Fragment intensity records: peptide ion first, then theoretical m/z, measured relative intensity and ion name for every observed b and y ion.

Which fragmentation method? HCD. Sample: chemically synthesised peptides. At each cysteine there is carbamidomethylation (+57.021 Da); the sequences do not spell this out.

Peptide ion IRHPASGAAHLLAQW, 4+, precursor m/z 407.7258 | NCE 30
204.129 4 b3²⁺
205.097 32 y1
252.656 5 b4²⁺
270.192 14 b2
288.174 16 b5²⁺
331.690 3 b6²⁺
333.514 78 b10³⁺
360.201 8 b7²⁺
371.209 37 b11³⁺
395.720 32 b8²⁺
407.251 47 b3
408.904 12 b12³⁺
431.238 46 b9²⁺
432.583 6 b13³⁺
475.269 1 b14³⁺
499.768 100 b10²⁺
556.310 29 b11²⁺
575.341 3 b5
612.852 11 b12²⁺
648.370 6 b13²⁺
719.395 1 b7
790.432 5 b8
861.469 33 b9
998.528 2 b10

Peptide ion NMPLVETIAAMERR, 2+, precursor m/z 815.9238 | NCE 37
175.119 78 y1
246.091 26 b2
331.220 24 y2
343.143 27 b3
693.382 100 y12²⁺
947.509 12 y8
1076.552 16 y9
1175.620 21 y10
1385.757 16 y12

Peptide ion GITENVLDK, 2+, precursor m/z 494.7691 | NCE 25
147.113 3 y1
171.113 25 b2
262.140 8 y2
272.160 5 b3
375.224 6 y3
401.203 2 b4
409.716 31 y7²⁺
466.258 1 y8²⁺
474.292 3 y4
515.246 1 b5
588.335 16 y5
614.314 1 b6
717.378 17 y6
727.398 1 b7
818.425 100 y7
842.425 1 b8

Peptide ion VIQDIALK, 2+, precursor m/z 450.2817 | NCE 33
147.113 20 y1
213.160 23 b2
260.197 16 y2
331.234 24 y3
341.218 1 b3
400.747 8 y7²⁺
444.318 23 y4
456.245 1 b4
559.345 28 y5
687.404 100 y6
800.488 27 y7

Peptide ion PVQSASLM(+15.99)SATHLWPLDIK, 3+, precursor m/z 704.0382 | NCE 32
147.113 46 y1
197.128 71 b2
260.197 100 y2
325.187 46 b3
375.224 17 y3
412.219 12 b4
483.256 5 b5
488.308 4 y4
511.295 5 y8²⁺
570.288 4 b6
585.361 86 y5
613.795 4 b12²⁺
670.337 4 b13²⁺
683.372 14 b7
714.371 10 y12²⁺
763.377 9 b14²⁺
771.440 41 y6
814.429 17 y14²⁺
849.948 16 y15²⁺
884.524 16 y7
893.464 26 y16²⁺
957.493 19 y17²⁺
1007.027 4 y18²⁺
1021.583 15 y8
1122.631 5 y9
1193.668 6 y10
1280.700 5 y11
1427.735 4 y12

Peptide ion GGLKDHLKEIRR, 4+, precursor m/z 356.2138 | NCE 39
115.050 13 b2
166.114 2 y2²⁺
175.119 100 y1
222.656 88 y3²⁺
228.134 2 b3
287.177 9 y4²⁺
304.661 1 b6²⁺
317.866 21 y7³⁺
331.220 4 y2
351.224 61 y5²⁺
356.209 7 y8³⁺
398.907 6 y9³⁺
407.767 64 y6²⁺
444.304 11 y3
471.256 5 b5
476.296 69 y7²⁺
533.809 37 y8²⁺
573.347 12 y4
597.857 7 y9²⁺
608.315 4 b6
701.442 12 y5
814.526 6 y6

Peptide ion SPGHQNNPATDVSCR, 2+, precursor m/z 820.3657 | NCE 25
175.119 14 y1
379.172 22 b4
422.182 18 y3
699.813 57 y12²⁺
728.323 100 y13²⁺
735.317 50 b7
776.850 59 y14²⁺
905.415 84 y8
1133.500 31 y10
1261.559 17 y11

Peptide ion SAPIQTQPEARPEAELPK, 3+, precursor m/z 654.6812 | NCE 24
147.113 13 y1
159.076 16 b2
244.166 14 y2
256.129 13 b3
505.785 4 y9²⁺
570.306 5 y10²⁺
618.833 37 y11²⁺
682.862 17 y12²⁺
726.378 5 b7
733.386 51 y13²⁺
797.415 100 y14²⁺
853.957 25 y15²⁺
902.484 55 y16²⁺